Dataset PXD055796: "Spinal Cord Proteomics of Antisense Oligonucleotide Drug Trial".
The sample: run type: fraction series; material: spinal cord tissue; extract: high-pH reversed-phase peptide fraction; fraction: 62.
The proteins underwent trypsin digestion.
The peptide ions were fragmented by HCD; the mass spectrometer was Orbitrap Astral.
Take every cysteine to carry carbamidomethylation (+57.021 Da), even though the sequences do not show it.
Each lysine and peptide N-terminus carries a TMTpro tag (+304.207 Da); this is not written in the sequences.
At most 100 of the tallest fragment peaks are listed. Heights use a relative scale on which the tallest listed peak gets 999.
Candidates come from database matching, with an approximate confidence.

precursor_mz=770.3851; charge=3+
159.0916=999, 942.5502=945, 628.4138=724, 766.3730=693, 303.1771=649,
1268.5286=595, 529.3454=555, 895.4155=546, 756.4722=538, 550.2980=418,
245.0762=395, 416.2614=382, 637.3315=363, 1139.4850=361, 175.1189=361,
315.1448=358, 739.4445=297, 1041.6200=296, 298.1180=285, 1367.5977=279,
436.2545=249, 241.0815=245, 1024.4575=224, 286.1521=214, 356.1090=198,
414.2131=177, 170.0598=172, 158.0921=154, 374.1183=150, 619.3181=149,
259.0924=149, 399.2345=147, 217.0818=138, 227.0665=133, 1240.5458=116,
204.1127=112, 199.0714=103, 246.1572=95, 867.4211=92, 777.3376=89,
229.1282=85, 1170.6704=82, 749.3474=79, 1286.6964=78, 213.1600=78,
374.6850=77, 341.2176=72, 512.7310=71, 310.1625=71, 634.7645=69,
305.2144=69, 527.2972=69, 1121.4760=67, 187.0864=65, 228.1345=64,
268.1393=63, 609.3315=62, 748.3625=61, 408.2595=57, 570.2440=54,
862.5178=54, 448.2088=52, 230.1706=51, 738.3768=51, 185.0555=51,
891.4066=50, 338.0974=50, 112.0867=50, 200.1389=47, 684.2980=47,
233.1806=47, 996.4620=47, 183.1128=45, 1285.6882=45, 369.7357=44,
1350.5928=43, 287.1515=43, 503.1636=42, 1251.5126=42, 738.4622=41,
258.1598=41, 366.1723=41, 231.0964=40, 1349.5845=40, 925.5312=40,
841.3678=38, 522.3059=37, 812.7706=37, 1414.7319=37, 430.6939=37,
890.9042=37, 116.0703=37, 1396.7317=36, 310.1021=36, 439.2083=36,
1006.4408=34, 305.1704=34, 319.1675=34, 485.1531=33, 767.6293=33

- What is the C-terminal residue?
  R = arginine.

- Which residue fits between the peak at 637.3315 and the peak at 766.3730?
  Taking the difference yields 129.0415, in agreement with glutamate (E), residue mass 129.0426.

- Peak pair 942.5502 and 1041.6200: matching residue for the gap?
  The distance between the peaks is 99.0698, which fits the residue mass of valine (V), 99.0684.

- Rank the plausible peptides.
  {"MNSEEEDEVWQVIIGAR": "very high, 99%"}

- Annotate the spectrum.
  112.0867,immonium R-NH3
158.0921,y1-NH3+
159.0916,immonium W
175.1189,y1+
199.0714,int. SE-H2O
200.1389,int. QV-CO
213.1600,int. VI
217.0818,int. SE
227.0665,int. ED-H2O
228.1345,int. QV
229.1282,y2-NH3+
231.0964,int. EE-CO
241.0815,int. EE-H2O
245.0762,int. ED
246.1572,y2+
259.0924,int. EE
286.1521,y3-NH3+
287.1515,int. WQ-CO
303.1771,y3+
305.2144,cleaved tag
315.1448,int. WQ
341.2176,int. QVI
356.1090,int. EED-H2O
374.1183,int. EED
399.2345,y4-NH3+
408.2595,a1+
414.2131,int. VWQ
416.2614,y4+
436.2545,b1+
503.1636,int. EEED
522.3059,a2+
527.2972,int. WQVI
529.3454,y5+
550.2980,b2+
609.3315,a3+
619.3181,b3-H2O+
628.4138,y6+
637.3315,b3+
738.3768,a4+
739.4445,y7-NH3+
748.3625,b4-H2O+
749.3474,b4-NH3+
756.4722,y7+
766.3730,b4+
867.4211,a5+
895.4155,b5+
925.5312,y8-NH3+
942.5502,y8+
996.4620,a6+
1006.4408,b6-H2O+
1024.4575,b6+
1041.6200,y9+
1121.4760,b7-H2O+
1139.4850,b7+
1170.6704,y10+
1268.5286,b8+
1285.6882,y11+
1349.5845,b9-H2O+
1350.5928,b9-H2O+ 13C
1367.5977,b9+
1396.7317,y12-H2O+
1414.7319,y12+

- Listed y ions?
  y1, y2, y3, y4, y5, y6, y7, y8, y9, y10, y11 and y12.